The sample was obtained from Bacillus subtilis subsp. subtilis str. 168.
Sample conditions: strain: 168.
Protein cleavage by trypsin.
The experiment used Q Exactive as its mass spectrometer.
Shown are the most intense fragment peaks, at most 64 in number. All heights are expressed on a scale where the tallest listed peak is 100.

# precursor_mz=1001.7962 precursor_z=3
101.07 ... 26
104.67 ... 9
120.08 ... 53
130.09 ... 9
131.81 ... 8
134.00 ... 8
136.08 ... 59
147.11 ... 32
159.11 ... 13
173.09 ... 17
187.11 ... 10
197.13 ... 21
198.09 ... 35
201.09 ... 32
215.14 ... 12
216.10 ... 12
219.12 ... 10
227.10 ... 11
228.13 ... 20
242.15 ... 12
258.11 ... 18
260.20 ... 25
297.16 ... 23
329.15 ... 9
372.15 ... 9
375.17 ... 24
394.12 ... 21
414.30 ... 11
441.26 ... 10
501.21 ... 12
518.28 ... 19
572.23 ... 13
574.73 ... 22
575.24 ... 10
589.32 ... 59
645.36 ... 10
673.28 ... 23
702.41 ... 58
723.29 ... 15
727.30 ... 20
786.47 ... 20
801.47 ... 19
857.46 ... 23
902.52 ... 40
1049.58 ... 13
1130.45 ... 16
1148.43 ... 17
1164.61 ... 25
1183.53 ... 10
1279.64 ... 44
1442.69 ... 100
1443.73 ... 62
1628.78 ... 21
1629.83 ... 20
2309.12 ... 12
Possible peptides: {"EAAGNETAEQM[Oxidation]VQSVYDDFTVIAEELK": 0.99}
PTMs: oxidation on M11; Formula: C128H199N31O50S; Matched intensity: 69%; Backbone bonds with an ion: 16 of 26; Precursor neutral mass: 3002.367 Da; Order not shown by the fragments: E1-A2, A3-G4, N5-E6, A8-Q13, S14-V15
Ion assignments: y12 at 1442.69 | y5 at 589.32 | immonium Y at 136.08 | y6 at 702.41 | immonium F at 120.08 | y11 at 1279.64 | y8 at 902.52 | int. QS-H2O at 198.09 | b2 at 201.09 | y1 at 147.11 | immonium Q at 101.07 | y2 at 260.20 | y10 at 1164.61 | b7 at 673.28 | y14 at 1628.78 | int. YDD at 394.12 | b8-NH3 at 727.30 | int. VQ at 228.13 | y4 at 518.28 | y7 at 801.47 | int. EQ at 258.11 | a2 at 173.09 | b11-H2O at 1130.45 | y9 at 1049.58 | int. SV-CO at 159.11 | b6 at 572.23 | int. QS at 216.10 | int. SV at 187.11 | int. AGNE at 372.15 | b4 at 329.15 | y1-NH3 at 130.09